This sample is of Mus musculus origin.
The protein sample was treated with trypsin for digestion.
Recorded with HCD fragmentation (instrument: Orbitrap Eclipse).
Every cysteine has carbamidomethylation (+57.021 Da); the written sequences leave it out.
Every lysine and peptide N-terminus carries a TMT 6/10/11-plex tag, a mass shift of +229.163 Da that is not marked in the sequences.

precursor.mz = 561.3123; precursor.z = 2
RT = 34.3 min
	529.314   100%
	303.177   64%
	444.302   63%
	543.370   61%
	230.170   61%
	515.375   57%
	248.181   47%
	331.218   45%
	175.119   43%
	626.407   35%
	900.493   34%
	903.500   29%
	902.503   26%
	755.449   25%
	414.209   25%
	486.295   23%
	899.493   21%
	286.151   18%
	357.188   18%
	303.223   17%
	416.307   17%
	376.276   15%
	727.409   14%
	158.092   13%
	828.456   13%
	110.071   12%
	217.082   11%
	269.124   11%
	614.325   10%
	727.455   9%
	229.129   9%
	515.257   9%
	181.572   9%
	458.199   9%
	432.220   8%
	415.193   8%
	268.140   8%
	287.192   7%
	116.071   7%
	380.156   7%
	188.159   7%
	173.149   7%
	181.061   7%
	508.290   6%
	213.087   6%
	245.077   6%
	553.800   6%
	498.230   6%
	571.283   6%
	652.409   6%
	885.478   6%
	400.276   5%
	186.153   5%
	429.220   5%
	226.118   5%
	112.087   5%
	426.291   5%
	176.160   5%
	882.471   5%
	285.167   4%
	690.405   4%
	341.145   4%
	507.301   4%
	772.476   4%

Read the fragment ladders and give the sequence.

The precursor's neutral mass is 1120.610 Da, given m/z 561.3123 and charge 2+.

y ladder, starting at 19.018 for water plus a proton, read from the C-terminus:
y1 175.119: +156.101 = R
y2 303.177: +128.058 = Q
y3 432.220: +129.043 = E
Subtracting the last y ion from MH+: 689.40 = a gap, not read here

b series, N-terminal residue first, counted from a proton (1.007):
b1 331.218: +330.211 = T with the terminal +229.16
b2 444.302: +113.084 = L/I
b3 543.370: +99.068 = V
b4 690.405: +147.035 = M(+15.99)
Remainder from the last b ion to MH+ minus water: 413.20 = a gap, not read here

The spectrum is assigned to TLVM[Oxidation]EQR, calculated mass 1120.611 Da. Caveat: nothing in these steps tells L from I.

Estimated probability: 99%
Fragment assignments:
529.31: precursor-CH4SO^2+
303.18: y2
444.30: b2
543.37: b3
230.17: whole tag
515.38: a3
331.22: b1
175.12: y1
626.41: b4-CH4SO
755.45: b5-CH4SO
414.21: y3-H2O
286.15: y2-NH3
303.22: a1
416.31: a2
727.41: y6-CH4SO
158.09: y1-NH3
614.33: y5-CH4SO
515.26: y4-CH4SO
432.22: y3
415.19: y3-NH3
112.09: imm R-NH3
426.29: b2-H2O
285.17: y2-H2O
690.41: b4